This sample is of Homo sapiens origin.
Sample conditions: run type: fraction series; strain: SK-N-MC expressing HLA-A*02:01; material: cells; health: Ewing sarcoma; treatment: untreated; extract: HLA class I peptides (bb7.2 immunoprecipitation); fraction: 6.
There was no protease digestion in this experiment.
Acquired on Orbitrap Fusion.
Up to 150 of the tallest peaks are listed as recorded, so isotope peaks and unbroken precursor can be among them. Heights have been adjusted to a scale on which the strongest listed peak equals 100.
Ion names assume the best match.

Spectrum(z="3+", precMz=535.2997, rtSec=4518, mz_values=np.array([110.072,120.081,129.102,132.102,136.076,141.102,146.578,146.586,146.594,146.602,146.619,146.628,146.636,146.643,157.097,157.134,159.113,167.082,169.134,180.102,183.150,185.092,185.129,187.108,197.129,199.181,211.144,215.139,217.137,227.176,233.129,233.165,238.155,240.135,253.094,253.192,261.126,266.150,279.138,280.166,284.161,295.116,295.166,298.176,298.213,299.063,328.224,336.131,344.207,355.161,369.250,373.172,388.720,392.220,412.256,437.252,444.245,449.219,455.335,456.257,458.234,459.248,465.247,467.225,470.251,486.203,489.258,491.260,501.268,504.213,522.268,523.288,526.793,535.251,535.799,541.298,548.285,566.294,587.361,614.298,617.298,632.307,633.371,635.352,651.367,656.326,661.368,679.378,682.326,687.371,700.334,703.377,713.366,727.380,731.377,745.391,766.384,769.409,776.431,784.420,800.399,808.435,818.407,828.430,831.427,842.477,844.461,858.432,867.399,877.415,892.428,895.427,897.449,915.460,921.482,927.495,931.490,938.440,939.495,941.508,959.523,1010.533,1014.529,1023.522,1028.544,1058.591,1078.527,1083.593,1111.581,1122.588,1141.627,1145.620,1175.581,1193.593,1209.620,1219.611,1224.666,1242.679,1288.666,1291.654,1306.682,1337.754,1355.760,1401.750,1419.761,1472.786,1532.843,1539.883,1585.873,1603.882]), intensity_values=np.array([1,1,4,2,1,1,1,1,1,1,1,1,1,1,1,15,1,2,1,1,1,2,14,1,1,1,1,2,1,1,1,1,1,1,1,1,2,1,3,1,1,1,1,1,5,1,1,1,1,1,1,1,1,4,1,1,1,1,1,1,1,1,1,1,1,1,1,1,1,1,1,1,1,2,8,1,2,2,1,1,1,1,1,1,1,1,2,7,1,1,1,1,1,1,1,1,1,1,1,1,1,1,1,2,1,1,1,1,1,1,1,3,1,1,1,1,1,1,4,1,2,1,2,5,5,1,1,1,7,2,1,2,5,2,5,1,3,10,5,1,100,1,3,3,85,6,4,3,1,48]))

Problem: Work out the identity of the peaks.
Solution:
| m/z | ion |
|---|---|
| 132.102 | y1 |
| 279.138 | y2 |
| 392.220 | y3 |
| 766.384 | y6 |
| 895.427 | y7 |
| 1023.522 | y8 |
| 1122.588 | y9 |
| 1209.620 | y10 |
| 1306.682 | y11 |
| 1419.761 | y12 |
| 1532.843 | y13 |
| 185.129 | b2 |
| 298.213 | b3 |
| 1472.786 | b13 |
| 215.139 | y2-CH4SO |
| 261.126 | y2-H2O |
| 328.224 | y3-CH4SO |
| 587.361 | y5-CH4SO |
| 831.427 | y7-CH4SO |
| 877.415 | y7-H2O |
| 959.523 | y8-CH4SO |
| 1058.591 | y9-CH4SO |
| 1145.620 | y10-CH4SO |
| 1242.679 | y11-CH4SO |
| 1288.666 | y11-H2O |
| 1355.760 | y12-CH4SO |
| 1401.750 | y12-H2O |
| 157.134 | a2 |
| 1603.882 | prec |
| 157.097 | int(PS-CO) |
| 159.113 | int(SV-CO) |
| 167.082 | int(PS-H2O) |
| 183.150 | int(LP-CO) |
| 185.092 | int(PS) |
| 187.108 | int(SV) |
| 199.181 | int(LL-CO) |
| 211.144 | int(LP) |
| 227.176 | int(LL) |
| 266.150 | int(PSV-H2O) |
| 280.166 | int(LPS-H2O) |
| 284.161 | int(PSV) |
| 298.176 | int(LPS) |
| 355.161 | int(KED-H2O) |
| 373.172 | int(KED) |
| 412.256 | int(PSVK) |
| 444.245 | int(SVKE) |
| 501.268 | int(KEDK) |
| 504.213 | int(EDKM) |
| 541.298 | int(PSVKE) |
| 656.326 | int(PSVKED) |

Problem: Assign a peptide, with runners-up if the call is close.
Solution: ALLPSVKEDKMLM(+15.99)L 99%